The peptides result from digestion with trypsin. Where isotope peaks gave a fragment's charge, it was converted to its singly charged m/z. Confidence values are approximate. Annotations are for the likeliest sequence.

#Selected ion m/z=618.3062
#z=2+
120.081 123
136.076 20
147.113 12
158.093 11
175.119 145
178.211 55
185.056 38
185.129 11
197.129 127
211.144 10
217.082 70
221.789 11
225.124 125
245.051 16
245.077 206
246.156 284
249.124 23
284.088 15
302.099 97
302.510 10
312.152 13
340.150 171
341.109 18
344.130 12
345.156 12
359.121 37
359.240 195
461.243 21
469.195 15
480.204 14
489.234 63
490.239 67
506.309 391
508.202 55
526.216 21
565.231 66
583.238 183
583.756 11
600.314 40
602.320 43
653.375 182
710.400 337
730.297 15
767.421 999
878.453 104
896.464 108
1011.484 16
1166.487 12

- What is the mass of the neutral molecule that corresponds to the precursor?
  Taking the proton mass 1.00728 off the m/z and then multiplying by 2 gives 1234.598 Da.

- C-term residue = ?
  That is arginine (R).

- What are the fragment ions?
  y1 175.119, y2 246.156, y3 359.240, y4 506.309, y5 653.375, y6 710.400, y7 767.421, y8 896.464, y9 1011.484, b2 225.124, b3 340.150, b4 469.195, b5 526.216, b6 583.238, b7 730.297, y1-NH3 158.093, y8-H2O 878.453, b5-H2O 508.202, b6-H2O 565.231, a2 197.129, a3 312.152, internal IA 185.129, internal DE-CO 217.082, internal DE 245.077, internal DEG-H2O 284.088, internal DEG 302.099, internal DEGG 359.121, immonium F 120.081

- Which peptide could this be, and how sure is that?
  (-17.03)-QLDEGGFFIAR
Probability correct: 99%
Close rivals: none in contention

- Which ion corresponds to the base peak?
  The peak at m/z 767.421 is y7: the last 7 residues (GGFFIAR), charge 1+.

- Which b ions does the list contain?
  b2, b3, b4, b5, b6 and b7.

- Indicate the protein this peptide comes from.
  Tyrosine-protein kinase (LOC118265816, A0A9R0CZD8, Spodoptera frugiperda), residues 599 to 609; it is shared, with other genes numbering 2.